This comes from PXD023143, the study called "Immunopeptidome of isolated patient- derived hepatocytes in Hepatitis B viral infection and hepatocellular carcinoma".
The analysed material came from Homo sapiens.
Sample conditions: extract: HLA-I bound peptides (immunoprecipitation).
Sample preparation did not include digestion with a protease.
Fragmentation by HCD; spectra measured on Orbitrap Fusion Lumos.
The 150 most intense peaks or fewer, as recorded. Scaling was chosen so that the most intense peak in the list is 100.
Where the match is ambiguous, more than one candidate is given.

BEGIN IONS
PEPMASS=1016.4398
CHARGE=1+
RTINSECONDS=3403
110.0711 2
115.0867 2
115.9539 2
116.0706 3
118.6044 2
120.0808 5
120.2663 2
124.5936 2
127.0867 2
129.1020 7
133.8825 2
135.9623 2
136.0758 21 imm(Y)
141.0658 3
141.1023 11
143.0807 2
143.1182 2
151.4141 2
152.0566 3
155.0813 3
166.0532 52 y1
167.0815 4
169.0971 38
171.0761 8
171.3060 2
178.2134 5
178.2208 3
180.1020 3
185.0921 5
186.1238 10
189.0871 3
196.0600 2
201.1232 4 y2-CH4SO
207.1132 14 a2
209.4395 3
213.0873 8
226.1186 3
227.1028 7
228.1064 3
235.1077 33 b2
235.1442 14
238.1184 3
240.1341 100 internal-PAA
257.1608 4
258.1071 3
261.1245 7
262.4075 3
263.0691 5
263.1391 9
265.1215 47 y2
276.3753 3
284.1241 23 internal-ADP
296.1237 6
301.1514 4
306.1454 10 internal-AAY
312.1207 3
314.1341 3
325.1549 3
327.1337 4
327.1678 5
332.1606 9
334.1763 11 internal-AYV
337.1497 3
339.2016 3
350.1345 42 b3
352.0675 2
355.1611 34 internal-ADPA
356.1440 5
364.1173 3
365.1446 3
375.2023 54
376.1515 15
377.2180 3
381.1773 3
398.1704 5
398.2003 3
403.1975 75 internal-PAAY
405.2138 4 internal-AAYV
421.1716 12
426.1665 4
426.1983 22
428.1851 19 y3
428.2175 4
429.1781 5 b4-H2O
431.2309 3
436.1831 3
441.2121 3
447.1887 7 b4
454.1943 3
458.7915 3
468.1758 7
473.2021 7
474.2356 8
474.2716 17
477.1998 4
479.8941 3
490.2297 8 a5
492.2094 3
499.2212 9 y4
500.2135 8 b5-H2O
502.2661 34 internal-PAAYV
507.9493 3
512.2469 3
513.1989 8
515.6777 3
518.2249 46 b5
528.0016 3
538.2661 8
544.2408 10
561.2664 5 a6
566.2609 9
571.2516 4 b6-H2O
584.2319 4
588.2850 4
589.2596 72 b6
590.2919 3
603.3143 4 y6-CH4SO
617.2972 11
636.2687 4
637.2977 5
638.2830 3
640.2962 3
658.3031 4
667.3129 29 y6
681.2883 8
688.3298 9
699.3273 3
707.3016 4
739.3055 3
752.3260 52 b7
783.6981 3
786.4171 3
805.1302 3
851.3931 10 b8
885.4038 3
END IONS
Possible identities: {"YADPAAYVM[Oxidation]": 0.99}
Monoisotopic mass: 1015.4321 Da | Cleavages seen: 7 of 8 | Protein match: Pleckstrin homology domain-containing family A member 6 (PLEKHA6, Q9Y2H5) | Protein positions: 492-500 | Taxon: Homo sapiens | Measured neutral mass: 1015.433 Da